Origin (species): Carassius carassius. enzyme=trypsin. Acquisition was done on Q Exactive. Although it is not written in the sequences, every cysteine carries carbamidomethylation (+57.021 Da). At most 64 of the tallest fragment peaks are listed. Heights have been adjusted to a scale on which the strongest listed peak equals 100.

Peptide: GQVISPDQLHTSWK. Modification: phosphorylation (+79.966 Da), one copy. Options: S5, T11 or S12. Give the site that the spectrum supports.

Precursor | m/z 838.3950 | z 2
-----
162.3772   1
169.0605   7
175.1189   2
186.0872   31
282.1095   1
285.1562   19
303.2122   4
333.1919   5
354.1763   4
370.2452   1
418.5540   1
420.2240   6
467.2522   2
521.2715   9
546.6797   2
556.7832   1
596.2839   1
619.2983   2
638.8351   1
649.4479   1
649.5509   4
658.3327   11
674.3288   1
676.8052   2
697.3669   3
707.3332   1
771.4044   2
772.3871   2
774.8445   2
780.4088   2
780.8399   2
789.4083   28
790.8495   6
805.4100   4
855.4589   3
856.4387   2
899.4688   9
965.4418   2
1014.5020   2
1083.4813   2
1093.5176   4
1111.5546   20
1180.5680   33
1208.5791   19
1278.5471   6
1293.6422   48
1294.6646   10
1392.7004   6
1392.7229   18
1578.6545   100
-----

With the modification on S5 there is a fit to y_4 at 521.2715, y_5 at 658.3327 and y_9 at 1111.5546; with it on T11 there is not. Looking at y_4 at 521.2715, y_5 at 658.3327 and y_9 at 1111.5546, the match is with S5, not with S12. Answer: S5 (GQVIS[Phospho]PDQLHTSWK).

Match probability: 0.99
Peaks accounted for: 169.0605 -> b_2-NH3, 186.0872 -> b_2, 285.1562 -> b_3, 333.1919 -> y_2, 420.2240 -> y_3, 521.2715 -> y_4, 658.3327 -> y_5, 771.4044 -> y_6, 789.4083 -> p-H3PO4^2, 899.4688 -> y_7, 1014.5020 -> y_8, 1111.5546 -> y_9, 1180.5680 -> y_10-H3PO4, 1278.5471 -> y_10, 1293.6422 -> y_11-H3PO4, 1392.7229 -> y_12-H3PO4